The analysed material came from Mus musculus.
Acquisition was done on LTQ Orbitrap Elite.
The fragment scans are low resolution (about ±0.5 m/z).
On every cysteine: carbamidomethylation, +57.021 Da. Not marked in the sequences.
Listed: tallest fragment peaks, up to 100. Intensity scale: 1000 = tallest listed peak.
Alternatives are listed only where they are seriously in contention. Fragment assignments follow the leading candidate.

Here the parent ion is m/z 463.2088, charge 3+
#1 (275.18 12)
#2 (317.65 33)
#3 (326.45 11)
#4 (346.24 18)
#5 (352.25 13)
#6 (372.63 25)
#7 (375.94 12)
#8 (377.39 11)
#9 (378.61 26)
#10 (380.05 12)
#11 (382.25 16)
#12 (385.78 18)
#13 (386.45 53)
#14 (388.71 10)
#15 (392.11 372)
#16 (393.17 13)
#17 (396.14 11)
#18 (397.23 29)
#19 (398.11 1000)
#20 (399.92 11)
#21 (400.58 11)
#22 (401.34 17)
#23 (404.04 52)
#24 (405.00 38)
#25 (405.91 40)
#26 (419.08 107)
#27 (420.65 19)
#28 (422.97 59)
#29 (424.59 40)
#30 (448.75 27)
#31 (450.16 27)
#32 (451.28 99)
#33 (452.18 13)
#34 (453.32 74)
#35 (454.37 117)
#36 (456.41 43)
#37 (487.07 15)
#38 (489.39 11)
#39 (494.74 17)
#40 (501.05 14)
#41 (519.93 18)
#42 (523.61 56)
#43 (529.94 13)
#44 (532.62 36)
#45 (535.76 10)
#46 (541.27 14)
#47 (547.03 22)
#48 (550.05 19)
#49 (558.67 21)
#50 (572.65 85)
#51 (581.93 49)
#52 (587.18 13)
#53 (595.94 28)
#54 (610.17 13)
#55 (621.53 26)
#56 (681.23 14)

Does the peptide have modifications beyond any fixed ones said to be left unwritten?
Yes. What should be reported: phosphorylation on S3 and phosphorylation on S7.

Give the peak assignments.
317.65 b6-H3PO4(2+)
450.16 b7(2+)
454.37 y7(2+)
572.65 b10-H3PO4(2+)
595.94 y10-H3PO4(2+)

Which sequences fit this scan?
VGS[+79.9663]RHDS[+79.9663]TLKK (fairly confident)

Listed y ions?
y7.

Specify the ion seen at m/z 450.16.
What appears at m/z 450.16 is b7(2+), namely the first 7 residues (VGSRHDS), charge 2+.

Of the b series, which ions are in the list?
b7.